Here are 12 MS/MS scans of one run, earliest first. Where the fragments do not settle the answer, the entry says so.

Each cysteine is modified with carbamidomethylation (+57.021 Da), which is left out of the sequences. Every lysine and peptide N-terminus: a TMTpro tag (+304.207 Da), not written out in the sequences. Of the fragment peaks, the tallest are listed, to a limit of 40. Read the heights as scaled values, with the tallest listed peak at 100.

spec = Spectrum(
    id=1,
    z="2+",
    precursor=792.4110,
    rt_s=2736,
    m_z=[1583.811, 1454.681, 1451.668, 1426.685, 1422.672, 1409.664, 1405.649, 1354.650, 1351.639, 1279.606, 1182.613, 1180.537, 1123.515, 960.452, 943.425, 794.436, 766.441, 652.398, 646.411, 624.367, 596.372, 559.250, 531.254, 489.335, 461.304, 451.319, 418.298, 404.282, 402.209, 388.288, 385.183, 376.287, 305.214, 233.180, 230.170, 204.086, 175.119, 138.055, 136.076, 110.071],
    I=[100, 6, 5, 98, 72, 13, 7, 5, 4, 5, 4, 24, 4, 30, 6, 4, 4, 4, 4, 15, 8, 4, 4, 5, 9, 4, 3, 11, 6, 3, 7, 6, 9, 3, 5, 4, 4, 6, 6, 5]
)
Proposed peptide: VGYP[Oxidation]GPSGFP[Oxidation]GGR, more likely than not
Ion assignments: 175.119 -> y1 +R | 402.209 -> y4 +P[Oxidation]GG | 960.452 -> y10 | 1123.515 -> y11 +Y | 1180.537 -> y12 +G | 404.282 -> b1 +V | 461.304 -> b2 +G | 624.367 -> b3 +Y | 794.436 -> b5 +P[Oxidation]G | 1182.613 -> b9 | 385.183 -> y4-NH3 | 943.425 -> y10-NH3 | 376.287 -> a1 | 596.372 -> a3 | 766.441 -> a5 | 1583.811 -> precursor | 559.250 -> int P[Oxidation]GPSGF | 136.076 -> Y immonium | 305.214 -> whole tag

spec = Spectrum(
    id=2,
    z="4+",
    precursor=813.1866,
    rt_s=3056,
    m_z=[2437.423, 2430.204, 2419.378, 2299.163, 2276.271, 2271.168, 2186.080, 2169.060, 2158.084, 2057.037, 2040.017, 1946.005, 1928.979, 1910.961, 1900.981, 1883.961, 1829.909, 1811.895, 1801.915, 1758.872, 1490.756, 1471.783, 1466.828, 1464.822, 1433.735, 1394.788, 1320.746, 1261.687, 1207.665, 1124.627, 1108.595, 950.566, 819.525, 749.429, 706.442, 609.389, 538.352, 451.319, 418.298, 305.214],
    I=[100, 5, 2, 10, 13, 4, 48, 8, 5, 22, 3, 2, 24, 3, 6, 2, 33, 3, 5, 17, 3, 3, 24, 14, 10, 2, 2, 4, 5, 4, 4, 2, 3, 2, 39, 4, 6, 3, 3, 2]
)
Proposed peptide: GRPAPGFHHGDGPGNAVQEIMIPASK as its M+1 isotope, almost certain
Modified residues: only the fixed ones
Molecular formula: C131[13C]14H228N38[15N]4O40S
Calculated monoisotopic mass: 3247.7170 Da
Matched intensity: 61%
Source protein: Far upstream element-binding protein 1 (Fubp1, Q32PX7)
Position in protein: 166-191
Ion assignments: 451.319 -> y1 +K | 538.352 -> y2 +S | 609.389 -> y3 +A | 706.442 -> y4 +P | 819.525 -> y5 +I | 950.566 -> y6 +M | 1320.746 -> y9 +QEI | 1124.627 -> b8 | 1261.687 -> b9 +H | 1433.735 -> b11 +GD | 1490.756 -> b12 +G | 1758.872 -> b15 +PGN | 1829.909 -> b16 +A | 1928.979 -> b17 +V | 2057.037 -> b18 +Q | 2186.080 -> b19 +E | 2299.163 -> b20 +I | 2430.204 -> b21 +M | 1811.895 -> b16-H2O | 1910.961 -> b17-H2O | 2040.017 -> b18-NH3 | 2169.060 -> b19-NH3 | 1801.915 -> a16 | 1900.981 -> a17 | 2158.084 -> a19 | 2271.168 -> a20 | 305.214 -> whole tag

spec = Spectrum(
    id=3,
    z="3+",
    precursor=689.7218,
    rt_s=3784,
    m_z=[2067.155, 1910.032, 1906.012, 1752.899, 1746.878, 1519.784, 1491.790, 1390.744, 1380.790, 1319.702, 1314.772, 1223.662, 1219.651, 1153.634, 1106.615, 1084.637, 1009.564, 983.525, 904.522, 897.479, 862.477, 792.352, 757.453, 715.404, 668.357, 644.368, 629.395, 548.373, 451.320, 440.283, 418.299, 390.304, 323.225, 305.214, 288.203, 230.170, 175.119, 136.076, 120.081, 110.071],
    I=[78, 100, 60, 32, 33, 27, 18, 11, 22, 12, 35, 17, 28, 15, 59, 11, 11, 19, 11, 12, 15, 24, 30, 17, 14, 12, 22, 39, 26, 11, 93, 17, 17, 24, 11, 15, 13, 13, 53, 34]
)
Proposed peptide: no peptide assigned

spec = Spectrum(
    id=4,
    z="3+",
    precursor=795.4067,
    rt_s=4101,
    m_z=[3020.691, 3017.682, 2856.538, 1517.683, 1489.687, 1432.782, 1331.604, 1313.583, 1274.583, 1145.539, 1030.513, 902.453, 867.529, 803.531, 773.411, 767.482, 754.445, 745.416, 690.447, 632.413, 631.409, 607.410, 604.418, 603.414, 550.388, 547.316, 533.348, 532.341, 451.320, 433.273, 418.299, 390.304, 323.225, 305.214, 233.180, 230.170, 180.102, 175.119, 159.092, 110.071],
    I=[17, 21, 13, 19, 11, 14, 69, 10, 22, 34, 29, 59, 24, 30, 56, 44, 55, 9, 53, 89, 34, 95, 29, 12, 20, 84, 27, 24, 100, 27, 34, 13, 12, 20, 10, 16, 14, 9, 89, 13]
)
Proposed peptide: QNPEEQDEGWLM[Oxidation]GVK, almost certain
Modified residues: oxidation on M12
Molecular formula: C91[13C]14H164N22[15N]4O34S
Calculated monoisotopic mass: 2383.1975 Da
Matched intensity: 67%
Source protein: Myc box-dependent-interacting protein 1 (Bin1, O08839)
Position in protein: 548-562
Cleavage: one end was not made by the enzyme
Ion assignments: 451.320 -> y1 +K | 550.388 -> y2 +V | 607.410 -> y3 +G | 754.445 -> y4 +M[Oxidation] | 867.529 -> y5 +L | 433.273 -> b1 +Q | 547.316 -> b2 +N | 773.411 -> b4 +PE | 902.453 -> b5 +E | 1030.513 -> b6 +Q | 1145.539 -> b7 +D | 1274.583 -> b8 +E | 1331.604 -> b9 +G | 1517.683 -> b10 +W | 690.447 -> y4-CH4SO | 803.531 -> y5-CH4SO | 1313.583 -> b9-H2O | 745.416 -> a4 | 1489.687 -> a10 | 159.092 -> W immonium | 305.214 -> whole tag

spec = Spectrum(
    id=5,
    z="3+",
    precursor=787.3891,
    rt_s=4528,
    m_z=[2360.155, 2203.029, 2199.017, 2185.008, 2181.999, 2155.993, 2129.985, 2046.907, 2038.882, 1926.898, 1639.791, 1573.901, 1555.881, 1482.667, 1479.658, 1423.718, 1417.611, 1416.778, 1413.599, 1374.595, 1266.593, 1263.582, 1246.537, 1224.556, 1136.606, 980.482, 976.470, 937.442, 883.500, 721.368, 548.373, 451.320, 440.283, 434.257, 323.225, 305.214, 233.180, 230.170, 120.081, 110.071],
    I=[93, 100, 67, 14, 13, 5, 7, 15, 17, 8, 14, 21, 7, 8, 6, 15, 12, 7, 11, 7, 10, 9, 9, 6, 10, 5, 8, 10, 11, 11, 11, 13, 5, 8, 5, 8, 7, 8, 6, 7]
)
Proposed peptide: ETADTDTADQVMASFK and a sodium ion in place of a proton (+21.982 Da), position not fixed by the fragments, about even
Ion assignments: 451.320 -> y1 +K | 1423.718 -> y10 | 1639.791 -> y12 +TD | 1926.898 -> y15 +TAD | 434.257 -> b1 +E | 721.368 -> b4 +TAD | 937.442 -> b6 +TD | 1246.537 -> b9 +TAD[Cation:Na] | 1374.595 -> b10 +Q | 2360.155 -> precursor | 120.081 -> F immonium | 305.214 -> whole tag

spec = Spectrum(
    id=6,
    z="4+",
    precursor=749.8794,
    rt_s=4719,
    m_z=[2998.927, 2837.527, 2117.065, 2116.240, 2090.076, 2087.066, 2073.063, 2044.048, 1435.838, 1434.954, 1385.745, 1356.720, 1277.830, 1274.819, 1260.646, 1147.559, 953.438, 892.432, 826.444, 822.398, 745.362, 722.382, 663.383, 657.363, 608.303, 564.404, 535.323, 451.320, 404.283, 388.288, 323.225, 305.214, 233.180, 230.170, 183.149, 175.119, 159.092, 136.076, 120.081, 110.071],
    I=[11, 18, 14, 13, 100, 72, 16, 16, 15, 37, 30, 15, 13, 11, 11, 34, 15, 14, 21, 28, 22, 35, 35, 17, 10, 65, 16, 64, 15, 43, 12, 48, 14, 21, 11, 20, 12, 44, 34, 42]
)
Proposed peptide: VMQYVN[Deamidated]GATTTHQLPVAEAMLTCR, highly likely
Modified residues: deamidation on N6
Molecular formula: C122[13C]7H211N33[15N]2O40S3
Calculated monoisotopic mass: 2995.4890 Da
Matched intensity: 26%
Source protein: Phosphofurin acidic cluster sorting protein 1 (Pacs1, O88588)
Position in protein: 708-731
Ion assignments: 175.119 -> y1 +R | 1147.559 -> y10 | 1260.646 -> y11 +L | 404.283 -> b1 +V | 535.323 -> b2 +M | 663.383 -> b3 +Q | 826.444 -> b4 +Y | 110.071 -> H immonium | 136.076 -> Y immonium | 305.214 -> whole tag

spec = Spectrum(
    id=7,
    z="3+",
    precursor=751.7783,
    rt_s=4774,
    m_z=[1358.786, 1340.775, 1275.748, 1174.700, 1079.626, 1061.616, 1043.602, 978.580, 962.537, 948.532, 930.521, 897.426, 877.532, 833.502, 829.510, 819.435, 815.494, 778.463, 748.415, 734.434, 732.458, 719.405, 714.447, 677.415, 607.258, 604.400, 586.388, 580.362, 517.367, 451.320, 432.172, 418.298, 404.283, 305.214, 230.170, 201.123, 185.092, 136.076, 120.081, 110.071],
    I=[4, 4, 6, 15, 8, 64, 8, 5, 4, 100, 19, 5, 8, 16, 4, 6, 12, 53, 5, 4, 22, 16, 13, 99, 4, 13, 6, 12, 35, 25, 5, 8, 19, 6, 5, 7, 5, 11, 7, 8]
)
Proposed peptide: VISQTN[Deamidated]LITTVTPEK, almost certain
Modified residues: deamidation on N6
Molecular formula: C88[13C]14H175N19[15N]4O32
Calculated monoisotopic mass: 2252.3125 Da
Matched intensity: 86%
Ion assignments: 451.320 -> y1 +K | 580.362 -> y2 +E | 677.415 -> y3 +P | 778.463 -> y4 +T | 877.532 -> y5 +V | 978.580 -> y6 +T | 1079.626 -> y7 +T | 404.283 -> b1 +V | 517.367 -> b2 +I | 604.400 -> b3 +S | 732.458 -> b4 +Q | 833.502 -> b5 +T | 948.532 -> b6 +N[Deamidated] | 1061.616 -> b7 +L | 1174.700 -> b8 +I | 1275.748 -> b9 +T | 586.388 -> b3-H2O | 714.447 -> b4-H2O | 815.494 -> b5-H2O | 930.521 -> b6-H2O | 1043.602 -> b7-H2O | 1358.786 -> b10-H2O | 201.123 -> int IS | 432.172 -> int SQTN[Deamidated] | 305.214 -> whole tag

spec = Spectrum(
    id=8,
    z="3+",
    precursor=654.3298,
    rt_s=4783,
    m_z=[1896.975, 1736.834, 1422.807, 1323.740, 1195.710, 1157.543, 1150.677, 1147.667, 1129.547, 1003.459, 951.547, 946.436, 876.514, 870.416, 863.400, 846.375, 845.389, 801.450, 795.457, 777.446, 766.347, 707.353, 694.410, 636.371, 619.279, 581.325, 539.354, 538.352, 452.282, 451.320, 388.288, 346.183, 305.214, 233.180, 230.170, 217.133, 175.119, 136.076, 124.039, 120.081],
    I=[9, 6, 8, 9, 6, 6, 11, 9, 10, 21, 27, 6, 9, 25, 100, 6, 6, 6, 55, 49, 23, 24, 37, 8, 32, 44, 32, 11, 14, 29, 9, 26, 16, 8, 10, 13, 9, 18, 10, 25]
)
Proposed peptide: FEITVGM[Oxidation]PFGTN[Deamidated]GNR, highly likely
Modified residues: oxidation on M7 and deamidation on N12
Molecular formula: C80[13C]7H134N20[15N]2O27S
Calculated monoisotopic mass: 1959.9685 Da
Matched intensity: 65%
Source protein: Wolframin ER transmembrane glycoprotein (Wfs1, E9PT53)
Position in protein: 830-844
Ion assignments: 175.119 -> y1 +R | 346.183 -> y3 +GN | 619.279 -> y6 +GTN[Deamidated] | 766.347 -> y7 +F | 863.400 -> y8 +P | 452.282 -> b1 +F | 581.325 -> b2 +E | 694.410 -> b3 +I | 795.457 -> b4 +T | 951.547 -> b6 +VG | 845.389 -> y8-H2O | 846.375 -> y8-NH3 | 946.436 -> y9-CH4SO | 1003.459 -> y10-CH4SO | 777.446 -> b4-H2O | 876.514 -> b5-H2O | 120.081 -> F immonium | 305.214 -> whole tag

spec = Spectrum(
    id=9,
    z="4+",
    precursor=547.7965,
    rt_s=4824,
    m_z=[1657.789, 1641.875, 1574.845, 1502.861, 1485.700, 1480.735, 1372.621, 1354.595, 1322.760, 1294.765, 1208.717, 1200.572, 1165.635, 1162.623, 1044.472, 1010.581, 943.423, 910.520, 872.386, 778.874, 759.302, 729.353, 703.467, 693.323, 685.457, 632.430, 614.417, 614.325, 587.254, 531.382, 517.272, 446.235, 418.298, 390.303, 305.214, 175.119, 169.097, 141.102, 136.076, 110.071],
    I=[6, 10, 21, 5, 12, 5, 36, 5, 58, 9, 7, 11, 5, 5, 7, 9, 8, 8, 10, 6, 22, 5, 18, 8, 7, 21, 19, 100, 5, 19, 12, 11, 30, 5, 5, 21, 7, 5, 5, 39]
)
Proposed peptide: LITAIGDVVNHDPAVGDR, carrying a sodium ion in place of a proton (+21.982 Da) at an undetermined site, highly likely
Source protein: Glycogen phosphorylase, muscle form (Pygm, P09812)
Position in protein: 623-640
Ion assignments: 175.119 -> y1 +R | 446.235 -> y4 +VGD | 517.272 -> y5 +A | 614.325 -> y6 +P | 729.353 -> y7 +D | 1372.621 -> y13 | 1485.700 -> y14 +I | 778.874 -> y15++ +A | 1657.789 -> y16 +T | 418.298 -> b1 +L | 531.382 -> b2 +I | 632.430 -> b3 +T | 703.467 -> b4 +A | 1010.581 -> b7 +IGD[Cation:Na] | 1208.717 -> b9 +VV | 1322.760 -> b10 +N | 1574.845 -> b12 +HD | 614.417 -> b3-H2O | 685.457 -> b4-H2O | 390.303 -> a1 | 1294.765 -> a10 | 141.102 -> int PA-CO | 169.097 -> int PA | 110.071 -> H immonium | 305.214 -> whole tag

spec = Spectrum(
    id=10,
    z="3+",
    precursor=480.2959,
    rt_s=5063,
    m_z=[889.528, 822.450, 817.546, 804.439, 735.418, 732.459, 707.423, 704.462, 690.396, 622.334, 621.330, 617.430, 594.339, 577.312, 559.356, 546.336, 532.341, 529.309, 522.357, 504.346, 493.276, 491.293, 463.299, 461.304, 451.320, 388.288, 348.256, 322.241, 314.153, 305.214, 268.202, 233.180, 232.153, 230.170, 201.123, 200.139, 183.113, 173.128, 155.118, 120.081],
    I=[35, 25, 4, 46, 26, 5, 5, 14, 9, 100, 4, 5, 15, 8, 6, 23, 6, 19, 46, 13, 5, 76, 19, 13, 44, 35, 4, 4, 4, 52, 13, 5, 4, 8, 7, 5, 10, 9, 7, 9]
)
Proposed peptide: unassigned

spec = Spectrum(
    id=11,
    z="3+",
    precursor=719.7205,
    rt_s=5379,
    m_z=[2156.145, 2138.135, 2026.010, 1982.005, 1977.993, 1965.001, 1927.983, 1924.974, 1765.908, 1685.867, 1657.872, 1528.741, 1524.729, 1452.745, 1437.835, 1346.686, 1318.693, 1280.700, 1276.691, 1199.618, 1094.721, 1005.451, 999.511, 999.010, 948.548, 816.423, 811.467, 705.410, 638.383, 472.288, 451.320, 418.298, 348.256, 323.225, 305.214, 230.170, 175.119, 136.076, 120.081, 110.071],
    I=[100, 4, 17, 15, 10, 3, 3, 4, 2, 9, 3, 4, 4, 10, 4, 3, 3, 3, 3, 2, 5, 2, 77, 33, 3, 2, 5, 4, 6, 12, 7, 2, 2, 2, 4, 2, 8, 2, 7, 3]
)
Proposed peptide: unassigned

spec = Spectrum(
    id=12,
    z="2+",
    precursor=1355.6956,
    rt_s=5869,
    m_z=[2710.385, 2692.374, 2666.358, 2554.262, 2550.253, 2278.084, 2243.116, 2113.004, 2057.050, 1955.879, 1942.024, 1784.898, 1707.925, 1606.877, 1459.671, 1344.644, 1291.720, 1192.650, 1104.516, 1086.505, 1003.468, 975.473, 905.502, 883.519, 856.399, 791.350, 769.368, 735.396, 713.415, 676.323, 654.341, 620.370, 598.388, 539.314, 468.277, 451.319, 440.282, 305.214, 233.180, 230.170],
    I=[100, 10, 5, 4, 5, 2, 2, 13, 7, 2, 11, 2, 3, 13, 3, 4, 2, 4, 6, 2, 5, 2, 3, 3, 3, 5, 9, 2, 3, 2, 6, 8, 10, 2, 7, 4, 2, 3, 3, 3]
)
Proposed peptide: unidentified

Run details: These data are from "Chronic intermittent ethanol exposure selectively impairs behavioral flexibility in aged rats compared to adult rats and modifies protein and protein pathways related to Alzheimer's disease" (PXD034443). Sample from Rattus norvegicus. Experimental condition: material: hippocampus; time: aged (70 weeks old at start); tmt mix: ethanol gavage and water gavage rats; fraction: 17. enzyme=trypsin. Run on Q Exactive HF.